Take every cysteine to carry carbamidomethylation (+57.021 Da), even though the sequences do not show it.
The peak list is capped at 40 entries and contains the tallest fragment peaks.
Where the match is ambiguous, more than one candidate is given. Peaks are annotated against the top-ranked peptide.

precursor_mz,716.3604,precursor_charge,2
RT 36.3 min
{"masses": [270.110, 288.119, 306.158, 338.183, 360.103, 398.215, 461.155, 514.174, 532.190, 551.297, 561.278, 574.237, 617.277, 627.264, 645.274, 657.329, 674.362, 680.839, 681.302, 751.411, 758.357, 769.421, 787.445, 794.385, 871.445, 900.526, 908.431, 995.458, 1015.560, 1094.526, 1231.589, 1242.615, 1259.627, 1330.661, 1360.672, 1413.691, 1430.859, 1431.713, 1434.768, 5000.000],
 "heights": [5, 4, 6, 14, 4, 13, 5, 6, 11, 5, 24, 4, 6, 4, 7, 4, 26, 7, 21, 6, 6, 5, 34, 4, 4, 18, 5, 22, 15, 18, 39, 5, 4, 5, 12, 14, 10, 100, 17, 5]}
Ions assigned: 306.158 y2 | 681.302 y5 | 794.385 y6 | 908.431 y7 | 995.458 y8 | 1094.526 y9 | 1231.589 y10 | 1330.661 y11 | 338.183 b3 | 751.411 b7 | 657.329 y11-NH3 2+ | 1431.713 p
Proposed peptide: TVHVSNIPYDMR
Probability correct: 99%
PTMs: none
Molecular formula: C62H98N18O19S
Explained intensity: 47%
Bonds covered: 8 of 11
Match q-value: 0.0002
Order taken from the database: P8-D10, M11-R12

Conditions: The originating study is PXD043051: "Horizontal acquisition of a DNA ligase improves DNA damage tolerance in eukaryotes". This one is from Adineta vaga. Digestion: trypsin. Data were collected on timsTOF Pro.